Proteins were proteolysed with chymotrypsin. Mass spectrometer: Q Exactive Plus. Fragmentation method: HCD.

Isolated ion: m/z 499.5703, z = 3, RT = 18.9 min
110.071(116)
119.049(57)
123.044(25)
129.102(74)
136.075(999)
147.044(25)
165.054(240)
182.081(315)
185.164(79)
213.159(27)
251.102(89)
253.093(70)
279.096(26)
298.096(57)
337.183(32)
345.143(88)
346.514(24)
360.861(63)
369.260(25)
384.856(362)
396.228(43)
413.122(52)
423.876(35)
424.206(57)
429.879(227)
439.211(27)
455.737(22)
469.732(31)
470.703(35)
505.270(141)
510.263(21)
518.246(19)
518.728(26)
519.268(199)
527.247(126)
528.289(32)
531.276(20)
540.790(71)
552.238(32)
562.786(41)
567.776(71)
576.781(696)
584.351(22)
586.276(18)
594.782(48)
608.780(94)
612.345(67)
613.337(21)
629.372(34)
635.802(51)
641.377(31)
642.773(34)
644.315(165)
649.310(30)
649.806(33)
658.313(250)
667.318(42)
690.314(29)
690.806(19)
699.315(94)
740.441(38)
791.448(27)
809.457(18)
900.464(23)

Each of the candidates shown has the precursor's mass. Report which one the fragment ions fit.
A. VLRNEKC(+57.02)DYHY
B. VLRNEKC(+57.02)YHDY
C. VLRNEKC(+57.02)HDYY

Result: C, VLRNEKC(+57.02)HDYY. Compare the matched b and y ions: 9 for A, 9 for B and 12 for C.

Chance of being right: 99%
Assigned peaks: immonium H 110.071, immonium Y 136.075, y1 182.081, a2 185.164, b2 213.159, internal-DY-CO 251.102, internal-HD 253.093, internal-DY 279.096, internal-C(+57.02)H 298.096, y2 345.143, b3 369.260, internal-C(+57.02)HD 413.122, b8-H2O++ 510.263, b8++ 519.268, internal-RNEK 528.289, b9-H2O++ 567.776, b9++ 576.781, a5 584.351, b5 612.345, y9++ 642.773, b10-H2O++ 649.310, b10-NH3++ 649.806, b10++ 658.313, y10-H2O++ 690.314, y10-NH3++ 690.806, y10++ 699.315, b6 740.441, b7 900.464